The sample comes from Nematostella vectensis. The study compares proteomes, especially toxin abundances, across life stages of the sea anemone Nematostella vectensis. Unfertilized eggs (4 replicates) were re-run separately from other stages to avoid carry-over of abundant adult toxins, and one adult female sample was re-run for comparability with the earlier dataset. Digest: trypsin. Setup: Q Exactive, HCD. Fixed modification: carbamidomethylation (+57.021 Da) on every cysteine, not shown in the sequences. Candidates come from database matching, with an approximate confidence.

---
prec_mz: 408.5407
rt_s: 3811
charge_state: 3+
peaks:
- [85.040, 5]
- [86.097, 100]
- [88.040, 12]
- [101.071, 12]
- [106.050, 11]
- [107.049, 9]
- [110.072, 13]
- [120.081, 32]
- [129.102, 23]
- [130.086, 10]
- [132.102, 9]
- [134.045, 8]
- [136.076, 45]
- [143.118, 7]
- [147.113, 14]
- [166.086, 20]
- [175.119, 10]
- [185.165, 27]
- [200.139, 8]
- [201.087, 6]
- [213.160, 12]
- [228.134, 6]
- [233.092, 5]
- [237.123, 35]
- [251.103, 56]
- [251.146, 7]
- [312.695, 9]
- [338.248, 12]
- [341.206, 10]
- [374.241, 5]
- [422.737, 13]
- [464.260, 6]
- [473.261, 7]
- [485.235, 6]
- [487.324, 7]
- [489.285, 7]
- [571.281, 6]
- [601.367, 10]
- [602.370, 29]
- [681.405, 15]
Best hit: DYTYGHLNIK [high, 99%]
Modifications: none
Formula: C56H82N14O17
Calculated mass: 1222.5982 Da
Mass error: +1.7 ppm
Cleavages seen: 7 of 9
Precursor neutral mass: 1222.600 Da
Peak assignments:
- 86.097: imm(L/I)
- 251.103: a2
- 136.076: imm(Y)
- 129.102: y1-H2O
- 681.405: y6
- 147.113: y1
- 422.737: y7(2+)
- 110.072: imm(H)
- 88.040: a1
- 341.206: y6(2+)
- 130.086: y1-NH3
- 312.695: y5(2+)
- 200.139: int(LN-CO)
- 487.324: y4
- 473.261: y8(2+)
- 228.134: int(LN)
- 464.260: y8-H2O(2+)
- 374.241: y3